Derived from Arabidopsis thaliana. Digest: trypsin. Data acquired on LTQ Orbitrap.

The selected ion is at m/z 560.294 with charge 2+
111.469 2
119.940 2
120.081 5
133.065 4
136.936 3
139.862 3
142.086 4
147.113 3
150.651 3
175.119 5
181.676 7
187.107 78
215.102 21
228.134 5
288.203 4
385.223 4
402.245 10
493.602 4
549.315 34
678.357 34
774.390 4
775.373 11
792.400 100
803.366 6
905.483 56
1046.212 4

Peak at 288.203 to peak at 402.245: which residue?
Peak-to-peak difference 114.042; matches asparagine (N), residue mass 114.043.

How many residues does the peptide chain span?
Peptide length = 9 residues.

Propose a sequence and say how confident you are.
DVINEFNLR - 0.99

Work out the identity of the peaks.
175.119 y1
288.203 y2
402.245 y3
549.315 y4
678.357 y5
792.400 y6
905.483 y7
215.102 b2
385.223 y3-NH3
774.390 y6-H2O
775.373 y6-NH3
187.107 a2
228.134 int(IN)
120.081 imm. F

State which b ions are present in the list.
b2.